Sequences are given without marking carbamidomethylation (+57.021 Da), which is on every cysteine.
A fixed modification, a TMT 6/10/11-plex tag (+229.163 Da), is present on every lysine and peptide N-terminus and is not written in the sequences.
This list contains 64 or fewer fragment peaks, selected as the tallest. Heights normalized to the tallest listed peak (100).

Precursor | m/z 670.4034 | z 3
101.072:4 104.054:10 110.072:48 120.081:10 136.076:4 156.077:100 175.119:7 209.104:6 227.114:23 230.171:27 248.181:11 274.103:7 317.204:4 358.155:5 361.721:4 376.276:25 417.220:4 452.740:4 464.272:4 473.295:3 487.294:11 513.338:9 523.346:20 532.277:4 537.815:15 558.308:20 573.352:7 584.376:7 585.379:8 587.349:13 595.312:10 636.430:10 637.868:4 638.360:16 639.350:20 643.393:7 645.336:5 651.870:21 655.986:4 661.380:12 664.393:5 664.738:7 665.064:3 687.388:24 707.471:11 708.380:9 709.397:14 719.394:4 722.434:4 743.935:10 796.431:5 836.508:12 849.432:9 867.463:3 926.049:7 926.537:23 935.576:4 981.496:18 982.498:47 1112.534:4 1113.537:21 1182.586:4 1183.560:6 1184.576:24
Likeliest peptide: EKQETVEALFK (0.99)
Mods: only the fixed ones; Theoretical neutral mass: 2008.1813 Da; Matched intensity: 30%; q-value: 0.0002; Residues the ladder does not order: E1-E4
Fragment ions:
101.072 4 imm. Q
104.054 10 ?
110.072 48 ?
120.081 10 imm. F
136.076 4 ?
156.077 100 ?
175.119 7 ?
209.104 6 ?
227.114 23 ?
230.171 27 intact tag
248.181 11 ?
274.103 7 ?
317.204 4 ?
358.155 5 ?
361.721 4 ?
376.276 25 y1+
417.220 4 ?
452.740 4 ?
464.272 4 ?
473.295 3 ?
487.294 11 b4++
513.338 9 ?
523.346 20 y2+
532.277 4 ?
537.815 15 b5++
558.308 20 ?
573.352 7 ?
584.376 7 ?
585.379 8 ?
587.349 13 b6++
595.312 10 ?
636.430 10 y3+
637.868 4 ?
638.360 16 y9-H2O++
639.350 20 ?
643.393 7 ?
645.336 5 ?
651.870 21 b7++
655.986 4 ?
661.380 12 ?
664.393 5 precursor-H2O+++
664.738 7 ?
665.064 3 ?
687.388 24 b8++
707.471 11 y4+
708.380 9 ?
709.397 14 ?
719.394 4 ?
722.434 4 ?
743.935 10 b9++
796.431 5 ?
836.508 12 y5+
849.432 9 ?
867.463 3 ?
926.049 7 ?
926.537 23 ?
935.576 4 y6+
981.496 18 ?
982.498 47 ?
1112.534 4 ?
1113.537 21 ?
1182.586 4 ?
1183.560 6 ?
1184.576 24 ?

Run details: Sampled organism(s): Rattus norvegicus. Digested with trypsin. MS instrument: Q Exactive HF | fragmentation: HCD.